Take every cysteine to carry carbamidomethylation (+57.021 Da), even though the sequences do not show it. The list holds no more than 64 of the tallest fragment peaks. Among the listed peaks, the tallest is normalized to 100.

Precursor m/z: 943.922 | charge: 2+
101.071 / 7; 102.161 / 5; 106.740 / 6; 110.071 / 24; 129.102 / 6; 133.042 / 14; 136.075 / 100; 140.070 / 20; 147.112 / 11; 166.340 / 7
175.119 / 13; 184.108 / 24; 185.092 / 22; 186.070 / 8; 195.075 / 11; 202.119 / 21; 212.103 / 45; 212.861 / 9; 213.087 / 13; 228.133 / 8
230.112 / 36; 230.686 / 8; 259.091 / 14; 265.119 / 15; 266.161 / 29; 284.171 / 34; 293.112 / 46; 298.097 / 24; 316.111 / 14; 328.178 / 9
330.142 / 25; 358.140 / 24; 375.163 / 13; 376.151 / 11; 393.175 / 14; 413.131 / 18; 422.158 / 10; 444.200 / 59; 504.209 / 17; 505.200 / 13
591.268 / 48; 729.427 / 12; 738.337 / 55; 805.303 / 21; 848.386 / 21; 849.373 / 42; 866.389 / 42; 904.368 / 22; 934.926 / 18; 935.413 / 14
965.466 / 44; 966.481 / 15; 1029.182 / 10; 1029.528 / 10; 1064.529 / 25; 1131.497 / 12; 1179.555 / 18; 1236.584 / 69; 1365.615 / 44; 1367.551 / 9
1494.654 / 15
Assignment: QTYEEGDVVQFFCHK
Match probability: 99%
Could also be: -
Formula: C84H119N21O27S; Calculated monoisotopic mass: 1885.8305 Da; Backbone bonds with an ion: 13 of 14; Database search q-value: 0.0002; Precursor neutral mass: 1885.829 Da; Order taken from the database: Q1-T2
Ion assignments: [(136.075, "Y immonium"), (1236.584, "y10"), (444.200, "y3"), (738.337, "y5"), (591.268, "y4"), (293.112, "internal YE"), (212.103, "b2-18"), (965.466, "y7"), (1365.615, "y11"), (849.373, "y6-17"), (866.389, "y6"), (230.112, "b2"), (284.171, "y2"), (266.161, "y2-18"), (1064.529, "y8"), (110.071, "H immonium"), (298.097, "internal CH"), (904.368, "b8-18"), (805.303, "b7-18"), (202.119, "a2"), (934.926, "precursor-18^2+"), (1179.555, "y9"), (504.209, "b4-18"), (1494.654, "y12"), (265.119, "internal TY"), (935.413, "precursor-17^2+"), (393.175, "b3"), (133.042, "C(cam) immonium"), (316.111, "internal EEG"), (259.091, "internal EE"), (213.087, "b2-17"), (375.163, "b3-18"), (1131.497, "b10-18"), (147.112, "y1"), (376.151, "b3-17"), (228.133, "internal VQ"), (101.071, "a1"), (129.102, "y1-18")]

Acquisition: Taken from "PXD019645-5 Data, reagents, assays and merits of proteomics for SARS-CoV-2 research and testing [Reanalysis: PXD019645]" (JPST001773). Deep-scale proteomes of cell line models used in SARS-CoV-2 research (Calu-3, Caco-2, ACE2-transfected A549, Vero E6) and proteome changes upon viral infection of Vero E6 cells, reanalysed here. The digest was prepared with trypsin. Recorded on Orbitrap Fusion Lumos.